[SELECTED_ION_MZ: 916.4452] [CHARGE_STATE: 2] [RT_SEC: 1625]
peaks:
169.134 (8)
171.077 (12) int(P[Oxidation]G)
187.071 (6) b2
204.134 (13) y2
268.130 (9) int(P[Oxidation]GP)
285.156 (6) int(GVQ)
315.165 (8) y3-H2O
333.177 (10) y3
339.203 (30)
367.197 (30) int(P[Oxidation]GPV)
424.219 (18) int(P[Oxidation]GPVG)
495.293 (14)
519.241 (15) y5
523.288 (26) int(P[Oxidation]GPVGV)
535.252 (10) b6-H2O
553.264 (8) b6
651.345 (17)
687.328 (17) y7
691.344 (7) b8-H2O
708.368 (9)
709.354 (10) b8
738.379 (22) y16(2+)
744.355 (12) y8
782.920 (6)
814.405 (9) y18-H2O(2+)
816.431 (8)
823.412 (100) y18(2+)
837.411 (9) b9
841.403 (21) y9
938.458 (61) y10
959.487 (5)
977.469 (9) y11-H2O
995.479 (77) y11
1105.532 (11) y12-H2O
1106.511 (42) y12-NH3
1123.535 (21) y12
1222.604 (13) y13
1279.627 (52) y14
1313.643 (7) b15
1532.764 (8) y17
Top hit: GEP[Oxidation]GPVGVQGPPGPAGEEGK 0.90
Formula: C78H122N22O29
Calculated monoisotopic mass: 1830.8748 Da
Precursor mass error: +0.6 ppm
Share of listed intensity explained: 87%
Backbone bonds with an ion: 14 of 19
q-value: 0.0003
Order taken from the database: G1-E2, P5-V6, P14-A15, G16-E17, G19-K20

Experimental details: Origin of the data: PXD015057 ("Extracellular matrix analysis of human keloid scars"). The sample is from Homo sapiens. Proteins were subjected to digestion with trypsin. The data come from Q Exactive.